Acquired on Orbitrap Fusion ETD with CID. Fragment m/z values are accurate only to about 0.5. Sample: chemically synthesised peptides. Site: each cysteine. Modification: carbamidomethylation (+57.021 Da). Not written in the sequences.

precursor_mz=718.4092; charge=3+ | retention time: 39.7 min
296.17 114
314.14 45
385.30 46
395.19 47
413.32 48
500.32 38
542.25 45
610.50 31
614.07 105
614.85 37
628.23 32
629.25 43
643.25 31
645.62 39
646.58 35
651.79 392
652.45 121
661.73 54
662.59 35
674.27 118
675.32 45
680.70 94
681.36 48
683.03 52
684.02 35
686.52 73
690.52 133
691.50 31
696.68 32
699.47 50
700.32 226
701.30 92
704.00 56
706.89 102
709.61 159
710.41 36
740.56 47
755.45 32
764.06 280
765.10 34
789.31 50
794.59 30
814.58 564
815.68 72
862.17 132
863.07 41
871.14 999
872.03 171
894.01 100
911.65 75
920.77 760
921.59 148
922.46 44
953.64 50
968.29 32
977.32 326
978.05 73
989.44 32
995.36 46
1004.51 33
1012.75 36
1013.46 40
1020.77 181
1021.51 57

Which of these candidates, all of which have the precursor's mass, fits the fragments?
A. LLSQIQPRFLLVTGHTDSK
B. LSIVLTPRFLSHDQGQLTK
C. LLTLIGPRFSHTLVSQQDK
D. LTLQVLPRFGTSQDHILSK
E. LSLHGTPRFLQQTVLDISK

The answer is B. The number of matched b and y ions is 7 for A, 17 for B, 4 for C, 5 for D and 9 for E.

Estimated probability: 99%
Identified fragments: b3-H2O at 296.17 | b3 at 314.14 | b4 at 413.32 | y16^3+ or b11^2+ at 614.07 | y17^3+ at 651.79 | y6 at 674.27 | y6 M+1 at 675.32 | y18^3+ at 680.70 | b12^2+ at 683.03 | b13^2+ at 740.56 | y13^2+ at 764.06 | y7 at 789.31 | y14^2+ at 814.58 | y15-H2O^2+ at 862.17 | y15^2+ at 871.14 | y16^2+ at 920.77 | b17^2+ at 953.64 | y17^2+ at 977.32 | y9 at 1013.46 | y18^2+ at 1020.77